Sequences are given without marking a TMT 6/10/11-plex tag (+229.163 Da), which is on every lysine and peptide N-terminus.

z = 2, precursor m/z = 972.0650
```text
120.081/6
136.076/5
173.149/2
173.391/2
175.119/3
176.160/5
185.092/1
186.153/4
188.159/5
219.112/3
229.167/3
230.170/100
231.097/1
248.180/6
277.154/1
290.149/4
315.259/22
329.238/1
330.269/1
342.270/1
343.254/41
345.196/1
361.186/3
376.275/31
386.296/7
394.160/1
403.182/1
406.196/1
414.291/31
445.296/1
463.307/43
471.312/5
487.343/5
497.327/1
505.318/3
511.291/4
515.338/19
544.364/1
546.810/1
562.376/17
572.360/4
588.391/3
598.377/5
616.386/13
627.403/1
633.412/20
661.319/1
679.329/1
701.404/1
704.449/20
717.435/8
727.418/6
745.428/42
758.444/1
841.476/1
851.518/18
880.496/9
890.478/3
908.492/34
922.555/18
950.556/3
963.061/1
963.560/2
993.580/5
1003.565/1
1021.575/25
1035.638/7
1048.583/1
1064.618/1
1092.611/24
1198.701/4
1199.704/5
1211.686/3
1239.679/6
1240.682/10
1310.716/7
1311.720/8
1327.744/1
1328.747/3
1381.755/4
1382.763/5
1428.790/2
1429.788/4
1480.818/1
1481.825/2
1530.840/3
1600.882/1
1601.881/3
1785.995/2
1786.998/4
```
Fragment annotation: {"y1+ +K": 376.275, "y2+ +S": 463.307, "y3+ +V": 562.376, "y4+ +A": 633.412, "y5+ +A": 704.449, "y6+ +F": 851.518, "y7+ +A": 922.555, "y8+ +L": 1035.638, "y9+ +Y": 1198.701, "y10+ +E": 1327.744, "y11+ +T": 1428.790, "y13+ +AT": 1600.882, "b1+ +L": 343.254, "b2+ +A": 414.291, "b3+ +T": 515.338, "b4+ +T": 616.386, "b5+ +E": 745.428, "b6+ +Y": 908.492, "b7+ +L": 1021.575, "b8+ +A": 1092.611, "b9+ +F": 1239.679, "b10+ +A": 1310.716, "b11+ +A": 1381.755, "b12+ +V": 1480.818, "y2-H2O+": 445.296, "y3-H2O+": 544.364, "b3-H2O+": 497.327, "b4-H2O+": 598.377, "b5-H2O+": 727.418, "b6-H2O+": 890.478, "b7-H2O+": 1003.565, "a1+": 315.259, "a2+": 386.296, "a3+": 487.343, "a4+": 588.391, "a5+": 717.435, "a6+": 880.496, "a7+": 993.580, "a8+": 1064.618, "a9+": 1211.686, "parent-H2O++": 963.061, "parent-NH3++": 963.560, "int. AF": 219.112, "int. TE": 231.097, "int. YL": 277.154, "int. AFA": 290.149, "int. AFAA": 361.186, "int. TEY": 394.160, "int. ATTE": 403.182, "int. EYL": 406.196, "immonium F": 120.081, "immonium Y": 136.076, "whole tag": 230.170, "y9+ isotope": 1199.704, "b10+ isotope": 1311.720, "b11+ isotope": 1382.763, "y11+ isotope": 1429.788, "b12+ isotope": 1481.825}
Interpretation: LATTEYLAFAAVSK
Est. probability: 99%
Other contenders: nothing close
Mods: only the fixed ones; Theoretical neutral mass: 1942.1181 Da; Cleavages seen: 13 of 13; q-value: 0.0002; Neutral mass: 1942.115 Da; Order not shown by the fragments: none

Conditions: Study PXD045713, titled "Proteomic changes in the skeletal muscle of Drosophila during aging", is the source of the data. In terms of species, the sample is from Drosophila melanogaster. Sample details: run type: fraction series; strain: w1118; material: thorax (skeletal muscle), male; mixed conditions: age 1 week and 8 weeks; fraction: 8. Enzyme used for proteolysis: trypsin. The fragmentation method was HCD, and the measurements were made on Orbitrap Fusion.